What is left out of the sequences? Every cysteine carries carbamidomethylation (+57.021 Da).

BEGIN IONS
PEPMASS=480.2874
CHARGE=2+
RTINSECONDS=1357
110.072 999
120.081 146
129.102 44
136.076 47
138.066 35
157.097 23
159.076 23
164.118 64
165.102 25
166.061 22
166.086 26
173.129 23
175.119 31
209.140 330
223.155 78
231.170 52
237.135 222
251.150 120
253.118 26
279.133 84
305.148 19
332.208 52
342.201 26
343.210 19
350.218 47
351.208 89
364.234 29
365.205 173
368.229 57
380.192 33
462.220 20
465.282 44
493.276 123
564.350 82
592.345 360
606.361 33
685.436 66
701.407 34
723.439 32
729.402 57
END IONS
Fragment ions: 110.072 H immonium, 592.345 b5+, 209.140 a2+, 237.135 b2+, 365.205 b6++, 493.276 internal IEIH, 251.150 internal IH, 564.350 a5+, 223.155 internal IH-CO, 729.402 b6+, 368.229 y3+, 332.208 b3-H2O+, 231.170 y2+, 350.218 b3+, 701.407 a6+, 380.192 internal EIH, 723.439 y6+, 364.234 internal IHI, 342.201 internal VIE
Putative IDs:
1. HVIEIHIV: 90%
Modified residues: none | Chemical formula: C45H74N12O11 | Theoretical neutral mass: 958.5600 Da | Bonds covered: 4 of 7 | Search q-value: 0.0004 | Protein: Carbonic anhydrase 6 (CA6, P23280) | Protein's organism: Homo sapiens | Precursor neutral mass: 958.560 Da | Stretches of unproven order: H1-V2, E4-I5, I7-V8

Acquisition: The specimen is from Homo sapiens. Conditions of this sample: material: sputum. Protease used: trypsin. Run on Q Exactive HF.